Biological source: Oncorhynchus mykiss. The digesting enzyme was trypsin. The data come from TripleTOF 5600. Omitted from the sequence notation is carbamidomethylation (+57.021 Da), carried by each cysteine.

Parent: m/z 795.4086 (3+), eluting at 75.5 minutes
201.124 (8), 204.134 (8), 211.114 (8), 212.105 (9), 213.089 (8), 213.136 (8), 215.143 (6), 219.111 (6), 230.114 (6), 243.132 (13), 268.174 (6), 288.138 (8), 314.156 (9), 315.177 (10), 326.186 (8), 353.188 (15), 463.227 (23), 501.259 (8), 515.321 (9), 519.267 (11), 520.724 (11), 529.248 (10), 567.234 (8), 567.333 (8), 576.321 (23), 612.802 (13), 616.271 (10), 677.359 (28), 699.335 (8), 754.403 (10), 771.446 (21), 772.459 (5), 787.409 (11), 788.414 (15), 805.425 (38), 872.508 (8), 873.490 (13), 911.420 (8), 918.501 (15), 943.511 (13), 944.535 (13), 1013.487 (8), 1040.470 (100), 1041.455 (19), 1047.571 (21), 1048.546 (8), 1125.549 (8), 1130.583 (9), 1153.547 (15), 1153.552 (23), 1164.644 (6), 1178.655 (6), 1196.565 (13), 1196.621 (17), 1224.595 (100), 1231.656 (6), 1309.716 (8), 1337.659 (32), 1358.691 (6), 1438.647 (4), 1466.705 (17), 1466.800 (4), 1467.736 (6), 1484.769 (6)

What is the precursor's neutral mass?
Evaluating 3 × (m/z − 1.00728) gives 2383.204 Da.

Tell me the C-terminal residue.
Lysine, K.

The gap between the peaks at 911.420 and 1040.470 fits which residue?
The gap amounts to 129.050; the matching residue is glutamate (E) at residue mass 129.043.

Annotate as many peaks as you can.
204.134 -> y_2 +GK | 463.227 -> y_4 +MQ | 576.321 -> y_5 +L | 677.359 -> y_6 +T | 805.425 -> y_7 +Q | 918.501 -> y_8 +L | 1047.571 -> y_9 +E | 1231.656 -> y_11 +AI | 911.420 -> b_8 | 1040.470 -> b_9 +E | 1153.547 -> b_10 +L | 1224.595 -> b_11 +A | 612.802 -> b_11++ | 1337.659 -> b_12 +I | 1466.705 -> b_13 +E | 787.409 -> y_7-H2O | 1125.549 -> a_10 | 230.114 -> int. QT | 243.132 -> int. LE

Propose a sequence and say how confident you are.
1. (pyro)-QALESERNELAIELQTLMQGK 99%